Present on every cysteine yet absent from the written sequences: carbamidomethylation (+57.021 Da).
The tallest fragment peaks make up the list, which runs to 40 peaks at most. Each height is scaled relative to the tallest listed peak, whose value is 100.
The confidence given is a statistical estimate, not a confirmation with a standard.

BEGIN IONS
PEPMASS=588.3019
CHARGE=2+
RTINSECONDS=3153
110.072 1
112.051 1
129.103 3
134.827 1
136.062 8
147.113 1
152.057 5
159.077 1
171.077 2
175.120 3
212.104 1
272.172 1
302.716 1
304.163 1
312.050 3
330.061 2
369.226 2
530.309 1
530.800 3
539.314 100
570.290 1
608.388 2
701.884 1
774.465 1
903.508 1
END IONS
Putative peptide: RLPQLPS(ph)ER
Estimated probability: 90%
Calculated mass: 1174.5860 Da
Precursor mass error: +2.8 ppm
Explained intensity: 73%
Cleavages seen: 3 of 8
Source protein: Centrosomal protein of 170 kDa protein B (CEP170B, Q9Y4F5)
Location: 700-708
Residues whose order the peaks leave open: R1-L5, P6-S7
Assignments: 175.120 [y1]; 304.163 [y2]; 539.314 [precursor-98^2]; 608.388 [b5]; 774.465 [b7-98]; 903.508 [b8-98]

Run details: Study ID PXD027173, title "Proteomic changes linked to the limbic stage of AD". Species sampled: Homo sapiens. Conditions of this sample: material: brain tissue, perirhinal cortex; clinical group: Alzheimer's disease (Braak stage III-IV); extract: Fe(III)-IMAC phosphopeptide enrichment. Cleaved with trypsin. Precursors were fragmented using HCD; instrument: Q Exactive HF.